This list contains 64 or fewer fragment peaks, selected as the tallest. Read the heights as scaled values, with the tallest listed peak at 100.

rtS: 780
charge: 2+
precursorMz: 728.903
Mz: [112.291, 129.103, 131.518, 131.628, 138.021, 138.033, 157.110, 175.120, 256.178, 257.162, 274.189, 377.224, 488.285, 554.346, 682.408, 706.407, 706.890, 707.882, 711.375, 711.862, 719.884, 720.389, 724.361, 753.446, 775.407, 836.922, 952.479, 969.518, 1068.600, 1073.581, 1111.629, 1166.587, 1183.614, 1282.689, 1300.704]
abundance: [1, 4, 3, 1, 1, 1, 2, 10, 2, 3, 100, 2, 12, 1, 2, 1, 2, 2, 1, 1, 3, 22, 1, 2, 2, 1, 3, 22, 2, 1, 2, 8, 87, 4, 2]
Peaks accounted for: 175.120 (y1), 274.189 (y2), 488.285 (y4), 775.407 (y7), 1073.581 (y10), 1300.704 (y12), 256.178 (b2), 554.346 (b5), 682.408 (b6), 753.446 (b7), 377.224 (b7^2+), 969.518 (b9), 1068.600 (b10), 1183.614 (b11), 1282.689 (b12), 157.110 (y1-H2O), 257.162 (y2-NH3), 952.479 (b9-NH3), 1166.587 (b11-NH3), 719.884 (precursor-H2O^2+), 720.389 (precursor-NH3^2+)
What it could be:
  RVQGIQATDVDVR (prob. 99%)
Mods: none | Chemical formula: C60H105N21O21 | Share of listed intensity explained: 93% | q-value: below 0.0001 | Protein's organism: Acididesulfobacillus acetoxydans | Measured neutral mass: 1455.791 Da

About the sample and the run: Biological source: Acididesulfobacillus acetoxydans. The sample: strain: DSM 29876; material: cells; medium: anoxic basal medium with glycerol and yeast extract; time: mid-exponential phase; treatment: nitrate as electron acceptor (20 mM nitrate). The digestion used trypsin. Note that the data were acquired on Orbitrap Exploris 480 with HCD fragmentation.